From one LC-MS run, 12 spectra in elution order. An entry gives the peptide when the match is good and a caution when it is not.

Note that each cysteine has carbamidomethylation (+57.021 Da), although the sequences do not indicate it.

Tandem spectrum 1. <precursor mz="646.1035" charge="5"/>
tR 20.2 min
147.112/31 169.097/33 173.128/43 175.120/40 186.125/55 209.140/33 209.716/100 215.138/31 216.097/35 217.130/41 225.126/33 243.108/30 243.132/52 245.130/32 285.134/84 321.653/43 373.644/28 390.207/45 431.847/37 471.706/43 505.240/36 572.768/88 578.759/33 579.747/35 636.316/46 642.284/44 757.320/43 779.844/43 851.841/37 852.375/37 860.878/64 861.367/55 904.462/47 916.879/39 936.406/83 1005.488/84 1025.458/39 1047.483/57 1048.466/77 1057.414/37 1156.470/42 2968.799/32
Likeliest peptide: GKQQTESKGSFSIQYTYHVDANDHDQSR
Confidence in the match: 0.90
Modified residues: none | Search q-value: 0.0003 | Observed mass: 3225.481 Da | Order not fixed by the main ion series: G1-K2, Q3-E6, S7-Q14, Y15-H18, A21-N22, Q26-S27
Fragment assignments:
147.112/31[none] 169.097/33[b2-NH3] 173.128/43[none] 175.120/40[y1] 186.125/55[b2] 209.140/33[none] 209.716/100[none] 215.138/31[none] 216.097/35[none] 217.130/41[none] 225.126/33[none] 243.108/30[none] 243.132/52[none] 245.130/32[none] 285.134/84[none] 321.653/43[y5++] 373.644/28[none] 390.207/45[y3] 431.847/37[none] 471.706/43[y8++] 505.240/36[y4] 572.768/88[none] 578.759/33[y10++] 579.747/35[none] 636.316/46[none] 642.284/44[y5] 757.320/43[y6] 779.844/43[none] 851.841/37[none] 852.375/37[y22+++] 860.878/64[y14++] 861.367/55[none] 904.462/47[none] 916.879/39[none] 936.406/83[none] 1005.488/84[none] 1025.458/39[none] 1047.483/57[none] 1048.466/77[none] 1057.414/37[y9] 1156.470/42[none] 2968.799/32[none]

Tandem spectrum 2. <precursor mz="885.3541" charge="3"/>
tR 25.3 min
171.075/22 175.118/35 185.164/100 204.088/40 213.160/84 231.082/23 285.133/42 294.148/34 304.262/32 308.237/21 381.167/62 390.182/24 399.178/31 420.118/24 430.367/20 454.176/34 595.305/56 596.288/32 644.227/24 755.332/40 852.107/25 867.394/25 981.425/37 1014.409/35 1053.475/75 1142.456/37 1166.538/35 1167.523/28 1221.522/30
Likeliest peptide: HFNPVCGSDM[Oxidation]STYANECTLCM[Oxidation]K
Confidence in the match: 0.90
Modified residues: oxidation on M10 and oxidation on M21 | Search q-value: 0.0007 | Observed mass: 2653.040 Da | Order not fixed by the main ion series: H1-F2, P4-V5, G7-D9, M10-Y13, A14-L19, M21-K22
Fragment assignments:
171.075/22[none] 175.118/35[none] 185.164/100[none] 204.088/40[none] 213.160/84[none] 231.082/23[none] 285.133/42[b2] 294.148/34[y2] 304.262/32[none] 308.237/21[none] 381.167/62[b3-H2O] 390.182/24[y3-CH4SO] 399.178/31[b3] 420.118/24[int. CGSD] 430.367/20[none] 454.176/34[y3] 595.305/56[b5] 596.288/32[none] 644.227/24[none] 755.332/40[b6] 852.107/25[none] 867.394/25[none] 981.425/37[none] 1014.409/35[b9] 1053.475/75[none] 1142.456/37[y9] 1166.538/35[none] 1167.523/28[none] 1221.522/30[none]

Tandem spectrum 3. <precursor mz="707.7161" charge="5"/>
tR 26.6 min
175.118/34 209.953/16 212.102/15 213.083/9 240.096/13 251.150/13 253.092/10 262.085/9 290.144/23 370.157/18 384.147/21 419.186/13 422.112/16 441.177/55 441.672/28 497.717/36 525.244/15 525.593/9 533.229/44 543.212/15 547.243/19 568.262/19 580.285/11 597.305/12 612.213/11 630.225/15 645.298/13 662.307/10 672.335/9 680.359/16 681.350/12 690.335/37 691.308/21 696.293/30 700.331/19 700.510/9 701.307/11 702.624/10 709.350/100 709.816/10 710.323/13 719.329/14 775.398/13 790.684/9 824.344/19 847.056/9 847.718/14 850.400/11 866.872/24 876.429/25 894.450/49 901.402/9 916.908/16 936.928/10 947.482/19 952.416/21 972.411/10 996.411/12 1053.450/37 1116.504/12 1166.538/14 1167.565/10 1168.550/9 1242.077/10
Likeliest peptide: [Gln->pyro-Glu]-QESSESHNIVITEHEVAQDDHLTQQYNEDR
Confidence in the match: 0.90
Modified residues: cyclisation to pyroglutamate on the N-terminus | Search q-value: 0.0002 | Observed mass: 3533.544 Da | Order not fixed by the main ion series: Q1-N8, I9-E13, H14-V16, A17-D19
Fragment assignments:
175.118/34[y1] 209.953/16[none] 212.102/15[none] 213.083/9[a2] 240.096/13[none] 251.150/13[none] 253.092/10[none] 262.085/9[none] 290.144/23[y2] 370.157/18[none] 384.147/21[none] 419.186/13[y3] 422.112/16[none] 441.177/55[none] 441.672/28[b8++] 497.717/36[none] 525.244/15[none] 525.593/9[none] 533.229/44[y4] 543.212/15[none] 547.243/19[none] 568.262/19[none] 580.285/11[none] 597.305/12[none] 612.213/11[none] 630.225/15[none] 645.298/13[none] 662.307/10[none] 672.335/9[none] 680.359/16[none] 681.350/12[none] 690.335/37[none] 691.308/21[none] 696.293/30[y5] 700.331/19[none] 700.510/9[none] 701.307/11[y11-NH3++] 702.624/10[none] 709.350/100[none] 709.816/10[y11++] 710.323/13[b13-H2O++] 719.329/14[b13++] 775.398/13[none] 790.684/9[none] 824.344/19[y6] 847.056/9[none] 847.718/14[none] 850.400/11[none] 866.872/24[y14++] 876.429/25[none] 894.450/49[none] 901.402/9[none] 916.908/16[none] 936.928/10[none] 947.482/19[none] 952.416/21[y7] 972.411/10[y16-NH3++] 996.411/12[none] 1053.450/37[y8] 1116.504/12[b20++] 1166.538/14[y9] 1167.565/10[none] 1168.550/9[none] 1242.077/10[none]

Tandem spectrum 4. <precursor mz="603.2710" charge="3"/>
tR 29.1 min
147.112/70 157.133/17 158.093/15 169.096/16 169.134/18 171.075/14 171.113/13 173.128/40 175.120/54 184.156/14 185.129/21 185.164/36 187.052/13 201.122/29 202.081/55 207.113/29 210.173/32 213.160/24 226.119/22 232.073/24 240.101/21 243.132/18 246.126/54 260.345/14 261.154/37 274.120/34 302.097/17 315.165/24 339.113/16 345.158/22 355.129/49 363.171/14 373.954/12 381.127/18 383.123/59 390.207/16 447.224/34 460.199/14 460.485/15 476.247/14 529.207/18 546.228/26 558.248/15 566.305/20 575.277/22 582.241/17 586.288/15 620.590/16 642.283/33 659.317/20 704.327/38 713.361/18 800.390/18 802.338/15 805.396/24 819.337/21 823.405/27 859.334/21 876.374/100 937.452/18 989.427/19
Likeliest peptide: SNLCALCIGDEQGENK
Confidence in the match: 0.99
Modified residues: only the fixed ones | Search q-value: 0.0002 | Observed mass: 1806.791 Da | Order not fixed by the main ion series: S1-N2, C4-A5, G9-D10, G13-E14
Fragment assignments:
147.112/70[y1] 157.133/17[none] 158.093/15[none] 169.096/16[none] 169.134/18[none] 171.075/14[none] 171.113/13[none] 173.128/40[none] 175.120/54[none] 184.156/14[none] 185.129/21[none] 185.164/36[none] 187.052/13[none] 201.122/29[none] 202.081/55[b2] 207.113/29[none] 210.173/32[none] 213.160/24[none] 226.119/22[none] 232.073/24[none] 240.101/21[none] 243.132/18[none] 246.126/54[none] 260.345/14[none] 261.154/37[y2] 274.120/34[none] 302.097/17[int. GDE] 315.165/24[b3] 339.113/16[none] 345.158/22[int. LCA] 355.129/49[none] 363.171/14[none] 373.954/12[none] 381.127/18[none] 383.123/59[none] 390.207/16[none] 447.224/34[y4] 460.199/14[none] 460.485/15[none] 476.247/14[none] 529.207/18[b5-NH3] 546.228/26[b5] 558.248/15[y5-NH3] 566.305/20[none] 575.277/22[y5] 582.241/17[none] 586.288/15[none] 620.590/16[none] 642.283/33[b6-NH3] 659.317/20[b6] 704.327/38[y6] 713.361/18[none] 800.390/18[none] 802.338/15[b7-NH3] 805.396/24[none] 819.337/21[b7] 823.405/27[none] 859.334/21[y8-NH3] 876.374/100[y8] 937.452/18[none] 989.427/19[none]

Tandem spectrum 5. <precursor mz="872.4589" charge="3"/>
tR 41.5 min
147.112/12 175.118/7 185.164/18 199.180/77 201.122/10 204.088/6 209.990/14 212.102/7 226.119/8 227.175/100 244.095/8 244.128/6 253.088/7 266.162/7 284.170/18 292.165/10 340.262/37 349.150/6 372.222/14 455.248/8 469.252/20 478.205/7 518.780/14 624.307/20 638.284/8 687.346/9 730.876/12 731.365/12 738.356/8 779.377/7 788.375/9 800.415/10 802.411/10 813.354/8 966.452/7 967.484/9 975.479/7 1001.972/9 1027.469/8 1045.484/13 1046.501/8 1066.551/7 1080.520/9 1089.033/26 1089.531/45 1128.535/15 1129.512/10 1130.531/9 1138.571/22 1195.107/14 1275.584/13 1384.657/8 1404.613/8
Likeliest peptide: IILVSSANEIDVRPCPLNPNEHK
Confidence in the match: 0.90
Modified residues: only the fixed ones | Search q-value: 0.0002 | Observed mass: 2614.355 Da | Order not fixed by the main ion series: S5-I10, V12-L17, P19-E21
Fragment assignments:
147.112/12[y1] 175.118/7[none] 185.164/18[none] 199.180/77[a2] 201.122/10[none] 204.088/6[none] 209.990/14[none] 212.102/7[int. NP] 226.119/8[none] 227.175/100[b2] 244.095/8[int. NE] 244.128/6[none] 253.088/7[none] 266.162/7[y2-H2O] 284.170/18[y2] 292.165/10[none] 340.262/37[b3] 349.150/6[none] 372.222/14[none] 455.248/8[none] 469.252/20[none] 478.205/7[int. PNEH] 518.780/14[none] 624.307/20[y5] 638.284/8[none] 687.346/9[none] 730.876/12[y12++] 731.365/12[none] 738.356/8[y6] 779.377/7[y13-H2O++] 788.375/9[y13++] 800.415/10[none] 802.411/10[none] 813.354/8[none] 966.452/7[none] 967.484/9[none] 975.479/7[none] 1001.972/9[none] 1027.469/8[none] 1045.484/13[none] 1046.501/8[none] 1066.551/7[none] 1080.520/9[y19-NH3++] 1089.033/26[y19++] 1089.531/45[y19++ isotope] 1128.535/15[none] 1129.512/10[none] 1130.531/9[none] 1138.571/22[y20++] 1195.107/14[y21++] 1275.584/13[none] 1384.657/8[none] 1404.613/8[none]

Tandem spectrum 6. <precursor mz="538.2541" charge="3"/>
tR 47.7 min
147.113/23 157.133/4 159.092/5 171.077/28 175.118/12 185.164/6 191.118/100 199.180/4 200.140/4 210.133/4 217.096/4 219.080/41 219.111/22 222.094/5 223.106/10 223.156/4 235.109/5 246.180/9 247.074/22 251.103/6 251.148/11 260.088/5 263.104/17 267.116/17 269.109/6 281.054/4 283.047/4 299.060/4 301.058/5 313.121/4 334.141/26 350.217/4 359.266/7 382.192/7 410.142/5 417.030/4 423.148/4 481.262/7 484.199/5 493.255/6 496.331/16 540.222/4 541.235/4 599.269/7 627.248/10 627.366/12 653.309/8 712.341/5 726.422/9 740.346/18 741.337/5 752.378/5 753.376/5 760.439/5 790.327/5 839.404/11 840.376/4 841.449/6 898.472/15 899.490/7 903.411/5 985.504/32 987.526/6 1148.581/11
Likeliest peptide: AFDMYSGDVMHLVK
Confidence in the match: 0.99
Modified residues: none | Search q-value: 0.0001 | Observed mass: 1611.740 Da | Order not fixed by the main ion series: A1-F2
Fragment assignments:
147.113/23[y1] 157.133/4[none] 159.092/5[none] 171.077/28[none] 175.118/12[none] 185.164/6[none] 191.118/100[a2] 199.180/4[none] 200.140/4[none] 210.133/4[none] 217.096/4[none] 219.080/41[int. DM-CO] 219.111/22[b2] 222.094/5[none] 223.106/10[int. YS-CO] 223.156/4[int. HL-CO] 235.109/5[none] 246.180/9[y2] 247.074/22[int. DM] 251.103/6[int. YS] 251.148/11[int. HL] 260.088/5[int. SGD] 263.104/17[none] 267.116/17[none] 269.109/6[none] 281.054/4[none] 283.047/4[none] 299.060/4[none] 301.058/5[none] 313.121/4[none] 334.141/26[b3] 350.217/4[int. HLV] 359.266/7[y3] 382.192/7[int. MHL] 410.142/5[none] 417.030/4[none] 423.148/4[int. YSGD] 481.262/7[none] 484.199/5[none] 493.255/6[y9++] 496.331/16[y4] 540.222/4[none] 541.235/4[none] 599.269/7[none] 627.248/10[none] 627.366/12[y5] 653.309/8[none] 712.341/5[none] 726.422/9[y6] 740.346/18[none] 741.337/5[none] 752.378/5[none] 753.376/5[none] 760.439/5[none] 790.327/5[none] 839.404/11[none] 840.376/4[none] 841.449/6[y7] 898.472/15[y8] 899.490/7[none] 903.411/5[none] 985.504/32[y9] 987.526/6[none] 1148.581/11[y10]

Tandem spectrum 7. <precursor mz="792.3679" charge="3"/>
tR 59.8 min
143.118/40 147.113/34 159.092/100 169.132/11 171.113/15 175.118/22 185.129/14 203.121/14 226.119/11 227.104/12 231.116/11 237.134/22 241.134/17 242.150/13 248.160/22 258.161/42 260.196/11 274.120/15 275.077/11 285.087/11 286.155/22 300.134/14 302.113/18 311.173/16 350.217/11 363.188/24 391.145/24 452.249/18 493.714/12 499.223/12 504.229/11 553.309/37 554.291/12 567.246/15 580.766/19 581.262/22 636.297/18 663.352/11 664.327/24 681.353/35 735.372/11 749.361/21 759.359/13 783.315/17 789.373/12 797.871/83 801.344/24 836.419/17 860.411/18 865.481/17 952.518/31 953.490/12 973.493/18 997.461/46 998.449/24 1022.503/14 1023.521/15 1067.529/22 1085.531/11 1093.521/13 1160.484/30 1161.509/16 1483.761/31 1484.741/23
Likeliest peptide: WVSTSVESMDWDSAIQTGFTK
Confidence in the match: 0.99
Modified residues: none | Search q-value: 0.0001 | Observed mass: 2374.082 Da | Order not fixed by the main ion series: W1-V2, S3-E7, S8-W11, A14-I15, G18-F19
Fragment assignments:
143.118/40[none] 147.113/34[y1] 159.092/100[imm W] 169.132/11[none] 171.113/15[none] 175.118/22[none] 185.129/14[none] 203.121/14[none] 226.119/11[none] 227.104/12[none] 231.116/11[none] 237.134/22[none] 241.134/17[none] 242.150/13[none] 248.160/22[y2] 258.161/42[a2] 260.196/11[none] 274.120/15[none] 275.077/11[none] 285.087/11[none] 286.155/22[b2] 300.134/14[none] 302.113/18[none] 311.173/16[none] 350.217/11[none] 363.188/24[none] 391.145/24[none] 452.249/18[y4] 493.714/12[none] 499.223/12[none] 504.229/11[none] 553.309/37[y5] 554.291/12[none] 567.246/15[none] 580.766/19[none] 581.262/22[none] 636.297/18[none] 663.352/11[y6-H2O] 664.327/24[y6-NH3] 681.353/35[y6] 735.372/11[none] 749.361/21[none] 759.359/13[none] 783.315/17[none] 789.373/12[b7] 797.871/83[none] 801.344/24[none] 836.419/17[none] 860.411/18[none] 865.481/17[y8] 952.518/31[y9] 953.490/12[none] 973.493/18[none] 997.461/46[none] 998.449/24[none] 1022.503/14[none] 1023.521/15[none] 1067.529/22[y10] 1085.531/11[none] 1093.521/13[none] 1160.484/30[none] 1161.509/16[none] 1483.761/31[none] 1484.741/23[none]

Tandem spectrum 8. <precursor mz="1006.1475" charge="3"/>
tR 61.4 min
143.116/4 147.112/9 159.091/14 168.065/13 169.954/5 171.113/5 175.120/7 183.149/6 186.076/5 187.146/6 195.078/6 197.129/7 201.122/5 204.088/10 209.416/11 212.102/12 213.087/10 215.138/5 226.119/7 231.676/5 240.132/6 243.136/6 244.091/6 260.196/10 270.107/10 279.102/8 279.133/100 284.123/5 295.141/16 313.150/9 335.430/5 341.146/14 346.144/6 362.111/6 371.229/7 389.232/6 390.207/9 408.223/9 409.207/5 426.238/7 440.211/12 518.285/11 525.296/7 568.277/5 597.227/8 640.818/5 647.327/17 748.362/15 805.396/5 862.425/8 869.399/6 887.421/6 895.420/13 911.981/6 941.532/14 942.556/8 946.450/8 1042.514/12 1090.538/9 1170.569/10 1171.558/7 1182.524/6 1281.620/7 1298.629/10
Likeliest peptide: KEFLEPDSWETLDQQQFFTEEELK
Confidence in the match: 0.90
Modified residues: none | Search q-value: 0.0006 | Observed mass: 3015.421 Da | Order not fixed by the main ion series: K1-E5, P6-S8, W9-Q14, T19-E20
Fragment assignments:
143.116/4[none] 147.112/9[y1] 159.091/14[imm W] 168.065/13[none] 169.954/5[none] 171.113/5[none] 175.120/7[none] 183.149/6[none] 186.076/5[none] 187.146/6[none] 195.078/6[none] 197.129/7[none] 201.122/5[none] 204.088/10[none] 209.416/11[none] 212.102/12[none] 213.087/10[none] 215.138/5[none] 226.119/7[none] 231.676/5[none] 240.132/6[b2-H2O] 243.136/6[none] 244.091/6[none] 260.196/10[y2] 270.107/10[none] 279.102/8[none] 279.133/100[none] 284.123/5[none] 295.141/16[none] 313.150/9[none] 335.430/5[none] 341.146/14[none] 346.144/6[none] 362.111/6[none] 371.229/7[y3-H2O] 389.232/6[y3] 390.207/9[none] 408.223/9[none] 409.207/5[none] 426.238/7[none] 440.211/12[none] 518.285/11[y4] 525.296/7[none] 568.277/5[none] 597.227/8[none] 640.818/5[y10-H2O++] 647.327/17[b5] 748.362/15[y6] 805.396/5[none] 862.425/8[none] 869.399/6[none] 887.421/6[none] 895.420/13[none] 911.981/6[none] 941.532/14[none] 942.556/8[none] 946.450/8[b8] 1042.514/12[y8] 1090.538/9[none] 1170.569/10[y9] 1171.558/7[none] 1182.524/6[none] 1281.620/7[y10-NH3] 1298.629/10[y10]

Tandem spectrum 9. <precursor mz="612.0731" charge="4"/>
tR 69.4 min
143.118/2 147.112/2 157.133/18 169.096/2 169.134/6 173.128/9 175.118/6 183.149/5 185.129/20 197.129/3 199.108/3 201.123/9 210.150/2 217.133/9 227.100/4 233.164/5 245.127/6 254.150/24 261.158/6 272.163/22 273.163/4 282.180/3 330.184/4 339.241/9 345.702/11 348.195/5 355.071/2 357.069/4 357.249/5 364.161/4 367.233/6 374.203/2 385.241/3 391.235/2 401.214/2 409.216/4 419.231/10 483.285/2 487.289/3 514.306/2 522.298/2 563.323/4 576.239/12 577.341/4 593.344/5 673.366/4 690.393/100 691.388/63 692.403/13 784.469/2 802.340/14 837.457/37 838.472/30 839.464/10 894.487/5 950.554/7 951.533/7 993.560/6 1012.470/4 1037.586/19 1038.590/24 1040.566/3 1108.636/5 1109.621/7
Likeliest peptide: AVVHGILM[Oxidation]GVPVPFPIPEPDGCK
Confidence in the match: 0.90
Modified residues: oxidation on M8 | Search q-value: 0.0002 | Observed mass: 2444.263 Da | Order not fixed by the main ion series: A1-I6, L7-M8, P11-F14, P15-I16, P17-E18, P19-D20, G21-C22
Fragment assignments:
143.118/2[a2] 147.112/2[y1] 157.133/18[none] 169.096/2[none] 169.134/6[none] 173.128/9[none] 175.118/6[none] 183.149/5[none] 185.129/20[none] 197.129/3[none] 199.108/3[none] 201.123/9[none] 210.150/2[none] 217.133/9[none] 227.100/4[none] 233.164/5[none] 245.127/6[none] 254.150/24[none] 261.158/6[none] 272.163/22[none] 273.163/4[none] 282.180/3[none] 330.184/4[none] 339.241/9[none] 345.702/11[none] 348.195/5[none] 355.071/2[none] 357.069/4[none] 357.249/5[none] 364.161/4[y3] 367.233/6[none] 374.203/2[none] 385.241/3[none] 391.235/2[none] 401.214/2[none] 409.216/4[none] 419.231/10[b8++] 483.285/2[none] 487.289/3[none] 514.306/2[none] 522.298/2[none] 563.323/4[none] 576.239/12[y5] 577.341/4[b6] 593.344/5[none] 673.366/4[none] 690.393/100[none] 691.388/63[none] 692.403/13[none] 784.469/2[none] 802.340/14[y7] 837.457/37[b8] 838.472/30[none] 839.464/10[none] 894.487/5[b9] 950.554/7[none] 951.533/7[none] 993.560/6[b10] 1012.470/4[y9] 1037.586/19[none] 1038.590/24[none] 1040.566/3[none] 1108.636/5[none] 1109.621/7[none]
Probably co-isolated: LASLFPALFSR/2 at m/z 611.35, with y1 175.118, b2 185.129, b4 385.241, y3 409.216, y4 522.298, y6 690.393

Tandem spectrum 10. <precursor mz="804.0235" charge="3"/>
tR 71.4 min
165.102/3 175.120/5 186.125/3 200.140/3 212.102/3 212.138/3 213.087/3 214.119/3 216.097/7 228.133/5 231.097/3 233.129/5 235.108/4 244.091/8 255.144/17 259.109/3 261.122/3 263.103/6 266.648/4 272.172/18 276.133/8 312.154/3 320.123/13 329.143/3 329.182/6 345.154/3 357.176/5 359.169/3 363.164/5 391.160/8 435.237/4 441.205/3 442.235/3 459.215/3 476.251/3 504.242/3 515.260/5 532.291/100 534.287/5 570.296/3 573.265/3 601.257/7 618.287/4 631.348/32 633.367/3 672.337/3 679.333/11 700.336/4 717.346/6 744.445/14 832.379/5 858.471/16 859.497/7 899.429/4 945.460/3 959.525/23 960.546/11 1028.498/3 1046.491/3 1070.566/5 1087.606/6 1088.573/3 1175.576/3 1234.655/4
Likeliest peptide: NECLWTDMLSNFGYPGYQSK
Confidence in the match: 0.60
Competing matches: another sequence or form, probability 0.40
Observed mass: 2409.049 Da
Fragment assignments:
165.102/3[none] 175.120/5[none] 186.125/3[none] 200.140/3[none] 212.102/3[none] 212.138/3[none] 213.087/3[none] 214.119/3[none] 216.097/7[a2] 228.133/5[none] 231.097/3[none] 233.129/5[none] 235.108/4[none] 244.091/8[b2] 255.144/17[none] 259.109/3[none] 261.122/3[none] 263.103/6[none] 266.648/4[none] 272.172/18[none] 276.133/8[none] 312.154/3[none] 320.123/13[none] 329.143/3[none] 329.182/6[none] 345.154/3[none] 357.176/5[none] 359.169/3[none] 363.164/5[none] 391.160/8[none] 435.237/4[none] 441.205/3[y8-H2O++] 442.235/3[none] 459.215/3[none] 476.251/3[none] 504.242/3[none] 515.260/5[none] 532.291/100[none] 534.287/5[none] 570.296/3[none] 573.265/3[none] 601.257/7[none] 618.287/4[none] 631.348/32[none] 633.367/3[none] 672.337/3[none] 679.333/11[y6] 700.336/4[none] 717.346/6[none] 744.445/14[none] 832.379/5[none] 858.471/16[none] 859.497/7[none] 899.429/4[y8] 945.460/3[none] 959.525/23[none] 960.546/11[none] 1028.498/3[y9-H2O] 1046.491/3[y9] 1070.566/5[none] 1087.606/6[none] 1088.573/3[none] 1175.576/3[none] 1234.655/4[none]
Probably co-isolated: FDGALNVDLTEFQTNLVPYPR/3 at m/z 803.74, with y1 175.120, b2 263.103, y2 272.172, b3 320.123, b4 391.160, y3 435.237, b5 504.242, y4 532.291, b6 618.287, y6 744.445, b8 832.379, y8 959.525, y10 1234.655

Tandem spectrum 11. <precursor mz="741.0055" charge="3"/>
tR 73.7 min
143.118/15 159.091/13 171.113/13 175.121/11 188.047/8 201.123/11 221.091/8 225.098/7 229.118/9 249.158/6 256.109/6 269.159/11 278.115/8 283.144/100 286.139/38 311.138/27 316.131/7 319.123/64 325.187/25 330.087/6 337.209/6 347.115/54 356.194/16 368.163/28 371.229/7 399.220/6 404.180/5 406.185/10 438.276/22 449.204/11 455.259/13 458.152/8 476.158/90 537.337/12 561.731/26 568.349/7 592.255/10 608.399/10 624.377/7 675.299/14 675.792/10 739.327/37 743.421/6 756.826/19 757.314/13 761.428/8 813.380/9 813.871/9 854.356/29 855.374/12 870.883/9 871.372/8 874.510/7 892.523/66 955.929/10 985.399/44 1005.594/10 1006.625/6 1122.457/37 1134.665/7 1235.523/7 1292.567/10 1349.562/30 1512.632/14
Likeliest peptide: FYGLDLYGGLHMDFWCAR
Confidence in the match: 0.99
Modified residues: only the fixed ones | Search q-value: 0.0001 | Observed mass: 2219.995 Da | Order not fixed by the main ion series: F1-Y2, C16-A17
Fragment assignments:
143.118/15[int. GL-CO] 159.091/13[imm W] 171.113/13[int. GL] 175.121/11[y1] 188.047/8[none] 201.123/11[int. LD-CO] 221.091/8[int. YG] 225.098/7[none] 229.118/9[int. LD] 249.158/6[none] 256.109/6[none] 269.159/11[none] 278.115/8[int. YGG] 283.144/100[a2] 286.139/38[int. GLD] 311.138/27[b2] 316.131/7[none] 319.123/64[int. WC-CO] 325.187/25[none] 330.087/6[none] 337.209/6[none] 347.115/54[int. WC] 356.194/16[none] 368.163/28[b3] 371.229/7[none] 399.220/6[int. GLDL] 404.180/5[none] 406.185/10[y3] 438.276/22[none] 449.204/11[int. YGLD] 455.259/13[none] 458.152/8[none] 476.158/90[none] 537.337/12[none] 561.731/26[y8++] 568.349/7[none] 592.255/10[y4] 608.399/10[none] 624.377/7[none] 675.299/14[y11++] 675.792/10[none] 739.327/37[y5] 743.421/6[none] 756.826/19[y12++] 757.314/13[none] 761.428/8[none] 813.380/9[y13++] 813.871/9[none] 854.356/29[y6] 855.374/12[none] 870.883/9[y14++] 871.372/8[none] 874.510/7[none] 892.523/66[none] 955.929/10[y16++] 985.399/44[y7] 1005.594/10[none] 1006.625/6[none] 1122.457/37[y8] 1134.665/7[none] 1235.523/7[y9] 1292.567/10[y10] 1349.562/30[y11] 1512.632/14[y12]

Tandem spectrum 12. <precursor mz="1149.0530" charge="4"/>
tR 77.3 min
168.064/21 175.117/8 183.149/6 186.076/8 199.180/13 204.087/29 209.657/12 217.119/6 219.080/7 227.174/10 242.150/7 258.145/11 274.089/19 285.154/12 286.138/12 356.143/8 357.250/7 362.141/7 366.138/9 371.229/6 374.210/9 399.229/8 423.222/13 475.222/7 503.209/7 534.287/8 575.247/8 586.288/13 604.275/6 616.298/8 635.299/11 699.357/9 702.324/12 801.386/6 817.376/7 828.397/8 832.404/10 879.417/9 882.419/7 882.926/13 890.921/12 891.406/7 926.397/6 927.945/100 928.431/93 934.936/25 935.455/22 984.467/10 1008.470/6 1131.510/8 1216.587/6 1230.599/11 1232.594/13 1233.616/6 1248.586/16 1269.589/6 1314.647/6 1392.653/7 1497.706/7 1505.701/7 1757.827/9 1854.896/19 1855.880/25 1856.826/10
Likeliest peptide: LIM[Oxidation]YSAHDTTVSGLQM[Oxidation]ALDVYNGLLPPYASCHLTELYFEK
Confidence in the match: 0.90
Modified residues: oxidation on M3 and oxidation on M16 | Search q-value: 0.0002 | Observed mass: 4592.183 Da | Order not fixed by the main ion series: Y4-H7, D8-V11, S12-G13, Q15-M16, A17-L24, P27-Y28, A29-T34, E35-L36, F38-K40
Fragment assignments:
168.064/21[none] 175.117/8[none] 183.149/6[none] 186.076/8[none] 199.180/13[a2] 204.087/29[none] 209.657/12[none] 217.119/6[none] 219.080/7[none] 227.174/10[b2] 242.150/7[none] 258.145/11[y2-H2O] 274.089/19[none] 285.154/12[int. NGL] 286.138/12[none] 356.143/8[none] 357.250/7[none] 362.141/7[none] 366.138/9[none] 371.229/6[none] 374.210/9[b3] 399.229/8[none] 423.222/13[y3] 475.222/7[none] 503.209/7[none] 534.287/8[none] 575.247/8[none] 586.288/13[y4] 604.275/6[none] 616.298/8[none] 635.299/11[none] 699.357/9[none] 702.324/12[none] 801.386/6[none] 817.376/7[none] 828.397/8[y6] 832.404/10[b7] 879.417/9[y14++] 882.419/7[b16-NH3++] 882.926/13[b16-NH3++ isotope] 890.921/12[b16++] 891.406/7[none] 926.397/6[none] 927.945/100[y15++] 928.431/93[none] 934.936/25[none] 935.455/22[none] 984.467/10[y16++] 1008.470/6[none] 1131.510/8[b10-H2O] 1216.587/6[none] 1230.599/11[b11-H2O] 1232.594/13[none] 1233.616/6[none] 1248.586/16[b11] 1269.589/6[none] 1314.647/6[none] 1392.653/7[b13] 1497.706/7[y12] 1505.701/7[b14] 1757.827/9[y14] 1854.896/19[y15] 1855.880/25[none] 1856.826/10[none]

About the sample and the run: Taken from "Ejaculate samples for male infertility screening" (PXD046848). Sample organism: Homo sapiens. The sample: material: seminal plasma; clinical group: healthy normozoospermic fertile. Cleaved with trypsin. The spectra were recorded on Q Exactive HF.